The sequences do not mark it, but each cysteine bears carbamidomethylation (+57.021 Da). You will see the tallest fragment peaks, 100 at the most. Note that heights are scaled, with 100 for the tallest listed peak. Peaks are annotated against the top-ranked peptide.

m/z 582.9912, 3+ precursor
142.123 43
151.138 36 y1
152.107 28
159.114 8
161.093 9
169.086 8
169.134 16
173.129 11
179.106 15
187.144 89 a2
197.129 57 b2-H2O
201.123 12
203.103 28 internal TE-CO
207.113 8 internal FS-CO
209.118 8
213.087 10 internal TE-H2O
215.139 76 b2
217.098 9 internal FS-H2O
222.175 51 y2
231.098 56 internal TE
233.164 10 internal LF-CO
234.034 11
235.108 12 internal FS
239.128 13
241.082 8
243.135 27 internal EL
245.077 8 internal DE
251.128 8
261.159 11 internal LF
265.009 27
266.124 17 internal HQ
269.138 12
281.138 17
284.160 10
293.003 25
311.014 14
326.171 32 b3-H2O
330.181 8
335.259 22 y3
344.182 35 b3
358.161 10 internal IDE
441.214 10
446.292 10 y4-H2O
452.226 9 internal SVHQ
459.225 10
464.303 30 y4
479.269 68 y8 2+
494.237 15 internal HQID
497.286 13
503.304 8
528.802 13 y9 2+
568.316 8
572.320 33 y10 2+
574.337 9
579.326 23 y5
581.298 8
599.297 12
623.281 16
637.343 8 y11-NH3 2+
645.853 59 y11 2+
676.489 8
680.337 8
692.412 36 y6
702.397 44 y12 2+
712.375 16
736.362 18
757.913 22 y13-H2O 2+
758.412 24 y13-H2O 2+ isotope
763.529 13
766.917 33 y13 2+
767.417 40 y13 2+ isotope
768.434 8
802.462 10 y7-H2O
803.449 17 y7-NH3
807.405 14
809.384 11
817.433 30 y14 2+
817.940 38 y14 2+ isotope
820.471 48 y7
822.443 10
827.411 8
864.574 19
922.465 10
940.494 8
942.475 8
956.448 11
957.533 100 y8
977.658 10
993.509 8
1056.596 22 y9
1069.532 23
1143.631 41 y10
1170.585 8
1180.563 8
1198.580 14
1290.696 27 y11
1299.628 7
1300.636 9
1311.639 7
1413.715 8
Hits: {"LTELFSVHQIDELAK(+4.03)": "99%"}
Modified residues: a SILAC label on K15; Calculated mass: 1745.9502 Da; Precursor mass error: +0.9 ppm; Matched intensity: 67%; Source protein: Keratinocyte differentiation factor 1 (KDF1, Q8NAX2); Location: 247-261; Species: Homo sapiens; Measured neutral mass: 1745.952 Da; Order not shown by the fragments: none

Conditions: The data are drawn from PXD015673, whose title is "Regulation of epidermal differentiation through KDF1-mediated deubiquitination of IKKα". Sample species: Homo sapiens. Sample details: material: keratinocytes; treatment: calcium shift; time: 24 h after calcium shift; extract: tandem affinity purification (Ni-NTA and anti-HA); silac mix: heavy HA-His6-KDF1 transfected vs light control. Instrument | Q Exactive.